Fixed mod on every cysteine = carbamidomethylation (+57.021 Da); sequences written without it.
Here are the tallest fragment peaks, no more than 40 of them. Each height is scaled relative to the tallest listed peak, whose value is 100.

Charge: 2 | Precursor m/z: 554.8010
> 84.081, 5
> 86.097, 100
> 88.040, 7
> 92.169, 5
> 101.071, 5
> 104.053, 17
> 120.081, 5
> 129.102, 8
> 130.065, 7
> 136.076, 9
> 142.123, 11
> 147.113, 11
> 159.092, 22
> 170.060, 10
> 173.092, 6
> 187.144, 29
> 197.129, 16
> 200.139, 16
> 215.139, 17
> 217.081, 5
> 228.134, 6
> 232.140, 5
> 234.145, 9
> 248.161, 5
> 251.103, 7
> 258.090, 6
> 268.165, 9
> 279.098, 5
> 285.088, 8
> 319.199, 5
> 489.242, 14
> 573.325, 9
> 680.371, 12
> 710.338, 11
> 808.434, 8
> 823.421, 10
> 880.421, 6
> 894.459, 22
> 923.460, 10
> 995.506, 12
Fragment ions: {"imm. L/I": 86.097, "a2": 187.144, "y8": 894.459, "b2": 215.139, "b2-H2O": 197.129, "y9": 995.506, "y6": 710.338, "y1": 147.113, "y7": 823.421, "b3-H2O": 268.165, "y1-H2O": 129.102, "imm. D": 88.040, "internal TA": 173.092, "y2": 248.161, "imm. K-NH3": 84.081, "imm. F": 120.081, "y3": 319.199}
Leading candidate: ITALDEFATK
Est. probability: 0.99
Mods: none
Chemical formula: C50H81N11O17
Mass error: +5.6 ppm
Matched intensity: 57%
Bond coverage: 7 of 9
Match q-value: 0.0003
Source protein: Spectrin alpha chain, non-erythrocytic 1 (Sptan1, P16546)
Residues: 523-532
Measured neutral mass: 1107.587 Da
Order not shown by the fragments: D5-F7

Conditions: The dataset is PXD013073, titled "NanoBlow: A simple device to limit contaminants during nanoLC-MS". The sample was sourced from Mus musculus. Recorded for this sample: material: brain tryptic digest; dose: 500 ng peptide injected. Digestion of the proteins employed trypsin. The peptide ions were fragmented by HCD; the mass spectrometer was Q Exactive.